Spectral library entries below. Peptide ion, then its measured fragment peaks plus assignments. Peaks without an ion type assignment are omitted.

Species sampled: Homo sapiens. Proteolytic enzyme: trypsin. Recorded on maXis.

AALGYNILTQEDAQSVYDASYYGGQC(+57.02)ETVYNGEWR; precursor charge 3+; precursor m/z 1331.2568
335.135 | 12 [int(GYN)]
361.200 | 20 [y2]
547.264 | 35 [y4]
661.303 | 42 [y5]
703.377 | 11 [b7]
816.464 | 21 [b8]
824.363 | 100 [y6]
923.438 | 14 [y7]
941.398 | 13 [y15(2+)]
1024.480 | 28 [y8]
1045.567 | 14 [b10]
1153.540 | 27 [y9]
1159.479 | 14 [y19(2+)]
1159.979 | 35 [y19(2+) M+1]
1313.580 | 15 [y10]
1325.278 | 49 [precursor-H2O(3+)]
1325.594 | 21 [precursor-NH3(3+)]
1360.675 | 13 [b13]
1474.134 | 25 [y25(2+)]
1488.727 | 26 [b14]
1575.734 | 43 [b15]
1580.161 | 20 [y27-NH3(2+)]
1674.847 | 18 [b16]
1718.717 | 39 [y14]
2039.858 | 14 [y17]
2092.973 | 16 [b20-H2O]
2257.048 | 36 [b21-NH3]
2419.097 | 14 [b22-H2O]
3075.288 | 12 [y26]
3176.306 | 34 [y27]
3271.385 | 23 [y28-H2O]
Estimated confidence: near certain, 99%